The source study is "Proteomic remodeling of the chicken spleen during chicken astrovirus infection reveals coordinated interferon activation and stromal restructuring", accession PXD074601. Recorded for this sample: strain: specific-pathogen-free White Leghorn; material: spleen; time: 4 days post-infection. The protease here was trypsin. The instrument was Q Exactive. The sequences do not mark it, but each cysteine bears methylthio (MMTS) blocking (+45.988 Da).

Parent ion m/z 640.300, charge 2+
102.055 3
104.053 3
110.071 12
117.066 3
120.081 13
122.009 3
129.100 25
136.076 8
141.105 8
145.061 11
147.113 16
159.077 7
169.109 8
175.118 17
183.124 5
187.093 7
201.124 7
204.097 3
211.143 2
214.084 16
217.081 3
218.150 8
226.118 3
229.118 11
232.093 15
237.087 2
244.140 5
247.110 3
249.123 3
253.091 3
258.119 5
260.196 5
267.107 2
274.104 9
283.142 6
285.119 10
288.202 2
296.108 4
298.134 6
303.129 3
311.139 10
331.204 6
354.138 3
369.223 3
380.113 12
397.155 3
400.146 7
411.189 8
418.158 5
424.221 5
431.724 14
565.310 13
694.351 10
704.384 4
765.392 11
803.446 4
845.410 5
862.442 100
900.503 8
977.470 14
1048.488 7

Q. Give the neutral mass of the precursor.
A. By the relation M = (m/z − 1.00728) × 2, M is 1278.585 Da.

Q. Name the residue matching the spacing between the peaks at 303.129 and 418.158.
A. Gap 115.029: aspartate (D), residue mass 115.027.

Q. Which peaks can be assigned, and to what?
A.
175.118,y(1)
288.202,y(2)
565.310,y(4)
694.351,y(5)
765.392,y(6)
862.442,y(7)
431.724,y(7)(2+)
977.470,y(8)
145.061,b(2)
232.093,b(3)
303.129,b(4)
418.158,b(5)
845.410,y(7)-17
214.084,b(3)-18
285.119,b(4)-18
400.146,b(5)-18
117.066,a(2)
204.097,a(3)
159.077,int(SA)
274.104,int(SAD)
102.055,Imm-E
136.076,Imm-Y

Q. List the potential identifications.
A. SGSADPAEYNLR
Confidence: very strong, 99%

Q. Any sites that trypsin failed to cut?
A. No site was missed.

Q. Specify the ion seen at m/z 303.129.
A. It is b(4) at m/z 303.129: the first 4 residues (SGSA), charge 1+.

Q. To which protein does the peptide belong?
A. Lamin-A (LMNA, P13648), residues 574 to 585.